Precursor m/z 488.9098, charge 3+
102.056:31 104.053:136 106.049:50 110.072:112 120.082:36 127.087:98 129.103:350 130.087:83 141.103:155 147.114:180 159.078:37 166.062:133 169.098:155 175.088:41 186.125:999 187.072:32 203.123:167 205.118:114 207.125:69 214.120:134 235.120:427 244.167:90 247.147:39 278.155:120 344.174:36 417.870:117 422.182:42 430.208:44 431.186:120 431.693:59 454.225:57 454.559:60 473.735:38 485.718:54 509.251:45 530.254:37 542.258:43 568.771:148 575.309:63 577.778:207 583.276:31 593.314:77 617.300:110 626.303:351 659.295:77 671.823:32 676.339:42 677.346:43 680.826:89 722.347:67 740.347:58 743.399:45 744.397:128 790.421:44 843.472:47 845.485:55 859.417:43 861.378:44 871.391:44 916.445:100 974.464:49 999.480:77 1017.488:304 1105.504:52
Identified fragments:
147.11	y1
593.31	y4
859.42	y6
430.21	y6(2+)
916.45	y7
1017.49	y8
509.25	y8(2+)
577.78	y9(2+)
626.30	y10(2+)
417.87	y10(3+)
214.12	b2
129.10	y1-H2O
130.09	y1-NH3
575.31	y4-H2O
999.48	y8-H2O
568.77	y9-H2O(2+)
617.30	y10-H2O(2+)
186.13	a2
159.08	int(TG)
207.13	int(PH-CO)
235.12	int(PH)
530.25	int(PHTGH)
659.30	int(PHTGHE)
102.06	E immonium
104.05	M immonium
110.07	H immonium
Candidates, best first:
* NVPHTGHEWLM(+15.99)K, tentative
* NVPHTGHEW(+15.99)LMK, tentative
These differ only in where the modification sits.
Precursor neutral mass: 1463.708 Da

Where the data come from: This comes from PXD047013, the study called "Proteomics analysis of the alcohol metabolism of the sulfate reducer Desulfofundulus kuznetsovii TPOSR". Organism of origin: Desulfofundulus sp. TPOSR. The sample: strain: TPOSR (DSM 110707); genome: GCF_011393055.1; material: cells; treatment: methanol (20 mM) as electron donor; time: mid-exponential phase. Peptides were generated by digestion with trypsin. Measured on Orbitrap Exploris 480 (HCD).